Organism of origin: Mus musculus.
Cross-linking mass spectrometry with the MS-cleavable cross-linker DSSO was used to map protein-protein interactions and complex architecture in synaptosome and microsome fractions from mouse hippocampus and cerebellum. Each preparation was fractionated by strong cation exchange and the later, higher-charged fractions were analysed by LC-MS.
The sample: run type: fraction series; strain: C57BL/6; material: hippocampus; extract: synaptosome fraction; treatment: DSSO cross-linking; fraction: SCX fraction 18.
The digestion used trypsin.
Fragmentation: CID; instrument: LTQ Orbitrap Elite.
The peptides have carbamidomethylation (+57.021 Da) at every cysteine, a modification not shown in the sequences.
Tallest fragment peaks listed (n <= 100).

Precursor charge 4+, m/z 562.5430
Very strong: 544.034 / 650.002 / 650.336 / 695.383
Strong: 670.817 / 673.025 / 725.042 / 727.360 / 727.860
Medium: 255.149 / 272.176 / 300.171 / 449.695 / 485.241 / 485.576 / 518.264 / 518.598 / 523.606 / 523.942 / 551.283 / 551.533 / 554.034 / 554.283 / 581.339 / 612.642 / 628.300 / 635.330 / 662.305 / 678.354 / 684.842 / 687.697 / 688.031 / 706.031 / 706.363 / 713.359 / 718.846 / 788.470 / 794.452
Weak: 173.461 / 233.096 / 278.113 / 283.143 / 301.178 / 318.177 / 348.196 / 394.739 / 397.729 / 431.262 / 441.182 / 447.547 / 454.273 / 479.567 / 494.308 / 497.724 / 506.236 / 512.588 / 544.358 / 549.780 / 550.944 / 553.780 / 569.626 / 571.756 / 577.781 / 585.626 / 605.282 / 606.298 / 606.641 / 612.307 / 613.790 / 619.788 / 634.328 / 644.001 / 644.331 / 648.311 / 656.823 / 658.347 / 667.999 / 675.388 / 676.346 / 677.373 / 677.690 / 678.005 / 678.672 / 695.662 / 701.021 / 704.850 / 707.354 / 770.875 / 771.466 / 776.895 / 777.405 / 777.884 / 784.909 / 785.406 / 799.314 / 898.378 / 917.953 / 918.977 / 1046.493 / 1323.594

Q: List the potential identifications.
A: WILEHPESAYNLVNSPHLK 99%

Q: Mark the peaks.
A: [(650.336, "y17^3+ isotope"), (650.002, "y17^3+"), (695.383, "y6"), (727.860, "y13-17^2+"), (670.817, "b11^2+"), (727.360, "b12^2+"), (662.305, "b11-17^2+"), (688.031, "y18^3+ isotope"), (272.176, "a2"), (718.846, "b12-17^2+"), (687.697, "y18^3+"), (794.452, "y7"), (523.942, "y14^3+ isotope"), (300.171, "b2"), (523.606, "y14^3+"), (612.642, "y16^3+ isotope"), (581.339, "y5"), (678.354, "y6-17"), (397.729, "y7^2+"), (612.307, "y16^3+"), (494.308, "y4"), (348.196, "y6^2+"), (677.373, "y6-18"), (701.021, "b18^3+"), (785.406, "y14^2+ isotope"), (784.909, "y14^2+"), (454.273, "y8^2+"), (1323.594, "b11-17"), (917.953, "y16^2+"), (613.790, "b10^2+"), (776.895, "b13^2+"), (278.113, "internal YN")]

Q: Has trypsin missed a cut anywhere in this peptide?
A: Zero missed sites.

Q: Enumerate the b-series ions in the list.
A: b2, b10, b11, b12, b13 and b18.